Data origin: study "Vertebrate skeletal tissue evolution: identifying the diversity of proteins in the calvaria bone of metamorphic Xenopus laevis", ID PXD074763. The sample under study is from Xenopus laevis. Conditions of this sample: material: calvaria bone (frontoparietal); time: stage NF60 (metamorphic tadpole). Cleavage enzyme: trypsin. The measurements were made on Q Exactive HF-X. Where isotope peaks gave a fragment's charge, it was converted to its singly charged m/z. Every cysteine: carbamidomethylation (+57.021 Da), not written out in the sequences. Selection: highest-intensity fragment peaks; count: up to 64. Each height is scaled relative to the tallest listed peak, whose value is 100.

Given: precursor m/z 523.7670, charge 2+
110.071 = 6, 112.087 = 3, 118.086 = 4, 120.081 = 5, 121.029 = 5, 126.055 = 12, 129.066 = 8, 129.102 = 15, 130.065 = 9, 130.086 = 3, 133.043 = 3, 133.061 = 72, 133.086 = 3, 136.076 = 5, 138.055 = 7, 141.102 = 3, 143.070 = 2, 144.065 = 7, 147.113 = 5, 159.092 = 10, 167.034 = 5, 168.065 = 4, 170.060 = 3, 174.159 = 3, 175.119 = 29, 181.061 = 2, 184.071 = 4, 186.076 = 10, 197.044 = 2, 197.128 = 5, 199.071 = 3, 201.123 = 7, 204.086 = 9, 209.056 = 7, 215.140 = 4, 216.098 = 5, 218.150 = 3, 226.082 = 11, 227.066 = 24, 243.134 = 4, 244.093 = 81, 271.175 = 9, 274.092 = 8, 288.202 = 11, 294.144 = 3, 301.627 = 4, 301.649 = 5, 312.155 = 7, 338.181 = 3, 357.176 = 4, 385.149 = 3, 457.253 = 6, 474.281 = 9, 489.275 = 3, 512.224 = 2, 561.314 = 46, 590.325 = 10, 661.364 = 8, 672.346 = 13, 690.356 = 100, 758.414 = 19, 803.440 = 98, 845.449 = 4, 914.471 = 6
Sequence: DQIESWLR
Confidence: 0.99
Also possible: none
Modified residues: none | Molecular formula: C46H71N13O15 | Monoisotopic mass: 1045.5193 Da | Precursor error: +0.2 ppm | Matched intensity: 60% | Backbone bonds with an ion: 6 of 7 | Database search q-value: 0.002 | Observed mass: 1045.519 Da | Order not fixed by the main ion series: D1-Q2
Fragment ions: 690.356 (y5), 803.440 (y6), 244.093 (b2), 561.314 (y4), 175.119 (y1), 227.066 (b2-17), 672.346 (y5-18), 226.082 (b2-18), 288.202 (y2), 159.092 (imm(W)), 474.281 (y3), 271.175 (y2-17), 914.471 (y7-17), 457.253 (y3-17), 216.098 (a2), 243.134 (internal-IE), 357.176 (b3), 215.140 (internal-IE-28), 112.087 (imm(R-17))